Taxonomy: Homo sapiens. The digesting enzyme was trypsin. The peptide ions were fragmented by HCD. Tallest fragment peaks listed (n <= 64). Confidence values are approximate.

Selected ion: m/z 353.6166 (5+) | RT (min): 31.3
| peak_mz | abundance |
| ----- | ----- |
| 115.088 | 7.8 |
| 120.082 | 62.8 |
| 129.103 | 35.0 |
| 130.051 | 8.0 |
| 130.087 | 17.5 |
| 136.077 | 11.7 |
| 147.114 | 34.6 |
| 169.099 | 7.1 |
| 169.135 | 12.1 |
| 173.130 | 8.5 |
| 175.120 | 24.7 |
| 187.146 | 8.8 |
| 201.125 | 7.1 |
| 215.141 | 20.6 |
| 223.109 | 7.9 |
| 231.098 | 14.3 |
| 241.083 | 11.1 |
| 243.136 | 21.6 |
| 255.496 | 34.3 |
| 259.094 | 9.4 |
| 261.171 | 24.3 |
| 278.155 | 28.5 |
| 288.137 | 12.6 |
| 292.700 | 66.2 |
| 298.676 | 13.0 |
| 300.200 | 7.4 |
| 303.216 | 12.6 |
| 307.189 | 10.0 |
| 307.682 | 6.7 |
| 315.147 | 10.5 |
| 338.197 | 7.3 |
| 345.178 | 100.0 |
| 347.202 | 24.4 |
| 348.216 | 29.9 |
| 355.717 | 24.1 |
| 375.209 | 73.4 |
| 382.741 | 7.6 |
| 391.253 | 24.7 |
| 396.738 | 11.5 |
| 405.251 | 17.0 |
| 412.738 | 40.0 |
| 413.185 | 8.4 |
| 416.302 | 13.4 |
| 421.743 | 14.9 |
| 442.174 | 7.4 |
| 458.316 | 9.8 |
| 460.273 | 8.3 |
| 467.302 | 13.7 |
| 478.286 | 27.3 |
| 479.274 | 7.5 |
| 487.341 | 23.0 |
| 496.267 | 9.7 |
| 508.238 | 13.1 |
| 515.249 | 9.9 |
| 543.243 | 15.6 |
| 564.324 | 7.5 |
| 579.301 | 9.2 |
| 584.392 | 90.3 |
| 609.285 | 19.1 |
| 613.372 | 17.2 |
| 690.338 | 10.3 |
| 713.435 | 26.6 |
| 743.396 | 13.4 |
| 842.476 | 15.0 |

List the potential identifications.
KKVEQPVIEEPALKR
Reliability: 99%
Lower-ranked matches: none found

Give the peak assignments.
- 129.103: b2^2
- 169.099: int PA
- 175.120: y1
- 215.141: int IE-28
- 231.098: int EE-28
- 241.083: int EE-18
- 243.136: int IE
- 259.094: int EE
- 292.700: y5^2
- 298.676: b5-17^2
- 303.216: y2
- 307.189: b5^2
- 347.202: b6-17^2
- 348.216: y6-18^2
- 355.717: b6^2
- 396.738: b7-17^2
- 405.251: b7^2
- 412.738: y7-18^2
- 416.302: y3
- 421.743: y7^2
- 467.302: b4-18
- 478.286: y8^2
- 487.341: y4
- 584.392: y5
- 613.372: b5
- 713.435: y6
- 842.476: y7

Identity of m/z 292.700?
The ion observed at m/z 292.700 is y5^2. It represents the last 5 residues (PALKR), charge 2+.

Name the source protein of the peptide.
Lysine-rich nucleolar protein 1 (KNOP1, Q1ED39), residues 274 to 288.

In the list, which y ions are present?
y1, y2, y3, y4, y5, y6, y7 and y8.